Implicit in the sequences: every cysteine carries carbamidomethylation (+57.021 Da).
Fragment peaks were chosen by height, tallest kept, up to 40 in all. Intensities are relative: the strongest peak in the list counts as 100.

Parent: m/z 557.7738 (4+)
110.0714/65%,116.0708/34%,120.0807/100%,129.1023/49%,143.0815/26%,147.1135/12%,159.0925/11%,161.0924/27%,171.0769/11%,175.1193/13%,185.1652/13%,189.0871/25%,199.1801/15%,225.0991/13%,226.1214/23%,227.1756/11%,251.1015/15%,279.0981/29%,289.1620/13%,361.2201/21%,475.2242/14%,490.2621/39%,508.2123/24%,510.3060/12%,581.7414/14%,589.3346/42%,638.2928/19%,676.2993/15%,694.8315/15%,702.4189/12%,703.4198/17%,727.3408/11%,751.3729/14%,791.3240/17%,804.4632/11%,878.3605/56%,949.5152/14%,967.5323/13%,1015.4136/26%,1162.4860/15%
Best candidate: STQSHSVLILFHSDNSGENR
Confidence in the match: 0.99
Not ruled out: nothing close
Modified residues: none | Calculated monoisotopic mass: 2227.0618 Da | Share of listed intensity explained: 57% | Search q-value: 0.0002 | Protein: Mannan-binding lectin serine protease 1 (MASP1, P48740) | Observed mass: 2227.066 Da | Cleavage: one end was not made by the enzyme
Fragment ions: 120.0807 [imm(F)]; 110.0714 [imm(H)]; 878.3605 [y(8)]; 161.0924 [a(2)]; 1015.4136 [y(9)]; 189.0871 [b(2)]; 508.2123 [y(9)^2]; 638.2928 [y(11)^2]; 791.3240 [y(7)]; 694.8315 [y(12)^2]; 676.2993 [y(6)]; 1162.4860 [y(10)]; 199.1801 [internal LI-CO]; 751.3729 [y(13)^2]; 581.7414 [y(10)^2]; 475.2242 [y(4)]; 175.1193 [y(1)]; 289.1620 [y(2)]; 225.0991 [internal SH]; 227.1756 [internal LI]; 727.3408 [b(7)]; 171.0769 [b(2)-H2O]

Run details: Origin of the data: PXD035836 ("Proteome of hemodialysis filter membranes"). Taxon: Homo sapiens. Experimental condition: material: hemodialysis membrane eluate; clinical group: end stage renal disease; treatment: hemodialysis; extract: chaotropic buffer elution; time: day 5; method: Orbitrap Exploris 480 with FAIMS. The digesting enzyme was trypsin. Which fragmentation method? HCD.